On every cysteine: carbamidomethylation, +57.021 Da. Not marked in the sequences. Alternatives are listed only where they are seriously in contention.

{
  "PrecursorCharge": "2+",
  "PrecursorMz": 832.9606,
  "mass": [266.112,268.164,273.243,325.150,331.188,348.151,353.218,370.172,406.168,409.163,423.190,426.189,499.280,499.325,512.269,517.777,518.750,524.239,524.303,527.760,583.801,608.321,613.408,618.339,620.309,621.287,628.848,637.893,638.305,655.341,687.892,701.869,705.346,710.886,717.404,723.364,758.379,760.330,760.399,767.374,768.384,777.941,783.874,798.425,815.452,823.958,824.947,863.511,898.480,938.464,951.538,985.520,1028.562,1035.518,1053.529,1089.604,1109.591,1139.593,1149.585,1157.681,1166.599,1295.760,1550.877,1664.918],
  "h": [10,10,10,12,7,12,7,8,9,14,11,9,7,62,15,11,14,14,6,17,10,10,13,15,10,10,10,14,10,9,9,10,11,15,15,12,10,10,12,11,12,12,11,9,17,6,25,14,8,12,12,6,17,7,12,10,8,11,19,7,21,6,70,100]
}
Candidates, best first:
1. NPGTATIFHNIPGVVK (prob. 90%)
Modifications: none
Elemental formula: C76H121N21O21
Monoisotopic mass: 1663.9046 Da
Protein match: Nuclear pore membrane glycoprotein 210-like (Nup210l, Q9D2F7)
Protein positions: 1528-1543
Observed mass: 1663.907 Da
Fragment matches: 268.16 [int. IPG] | 353.22 [int. PGVV] | 370.17 [b4] | 499.33 [y5] | 518.75 [b10-NH3++] | 524.24 [b6-H2O] | 583.80 [b11++] | 638.31 [b7-NH3] | 655.34 [b7] | 701.87 [b14-NH3++] | 823.96 [precursor-H2O++] | 863.51 [y8] | 1035.52 [b10-H2O] | 1053.53 [b10] | 1149.59 [b11-NH3] | 1166.60 [b11] | 1295.76 [y12] | 1550.88 [y15] | 1664.92 [precursor]

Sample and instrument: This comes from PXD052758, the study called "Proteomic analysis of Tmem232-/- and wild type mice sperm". The specimen is from Mus musculus. Recorded for this sample: material: sperm from caudal epididymis; time: 8 weeks old; multiplexed genotypes: Tmem232 knockout and wild type. Peptides were produced with trypsin as the protease. Measured on timsTOF Pro. Where isotope peaks gave a fragment's charge, it was converted to its singly charged m/z.